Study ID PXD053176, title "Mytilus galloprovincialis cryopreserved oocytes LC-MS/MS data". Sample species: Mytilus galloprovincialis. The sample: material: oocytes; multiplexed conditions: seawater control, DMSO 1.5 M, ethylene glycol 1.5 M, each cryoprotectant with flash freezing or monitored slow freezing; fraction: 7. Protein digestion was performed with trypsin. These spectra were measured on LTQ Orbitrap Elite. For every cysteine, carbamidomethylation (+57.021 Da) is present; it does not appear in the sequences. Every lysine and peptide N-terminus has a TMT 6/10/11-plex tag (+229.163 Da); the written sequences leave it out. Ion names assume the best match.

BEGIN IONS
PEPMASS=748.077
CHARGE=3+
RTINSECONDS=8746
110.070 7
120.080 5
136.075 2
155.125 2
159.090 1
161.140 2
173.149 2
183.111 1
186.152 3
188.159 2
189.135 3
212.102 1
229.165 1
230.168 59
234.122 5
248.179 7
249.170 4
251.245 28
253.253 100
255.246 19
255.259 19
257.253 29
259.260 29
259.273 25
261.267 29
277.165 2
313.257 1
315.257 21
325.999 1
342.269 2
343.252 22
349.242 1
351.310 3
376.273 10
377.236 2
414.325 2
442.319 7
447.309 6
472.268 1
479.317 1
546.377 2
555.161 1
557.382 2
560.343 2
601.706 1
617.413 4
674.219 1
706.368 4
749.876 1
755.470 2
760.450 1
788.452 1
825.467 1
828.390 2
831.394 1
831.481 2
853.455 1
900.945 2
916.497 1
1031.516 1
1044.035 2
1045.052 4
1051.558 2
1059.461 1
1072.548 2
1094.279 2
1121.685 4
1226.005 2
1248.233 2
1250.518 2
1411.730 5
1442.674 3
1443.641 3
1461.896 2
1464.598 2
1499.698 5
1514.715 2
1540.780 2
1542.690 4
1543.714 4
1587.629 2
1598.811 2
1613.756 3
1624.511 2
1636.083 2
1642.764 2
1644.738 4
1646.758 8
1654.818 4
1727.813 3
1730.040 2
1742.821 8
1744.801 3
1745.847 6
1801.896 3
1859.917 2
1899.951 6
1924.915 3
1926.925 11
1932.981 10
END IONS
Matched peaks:
ion	m/z
Imm-F	120.080
cleaved tag	230.168
a1	315.257
b1	343.252
y1	376.273
a2	414.325
b2	442.319
y2	447.309
y3	546.377
y4	617.413
y11²⁺	706.368
b6	760.450
b7	831.481
y16²⁺	900.945
y11	1411.730
y17	1899.951
Proposed sequence: IVFGGGAPEISCSVAVAK with a sodium ion in place of a proton (+21.982 Da); the site is not settled
Chance of being right: 0.40
Measured neutral mass: 2241.209 Da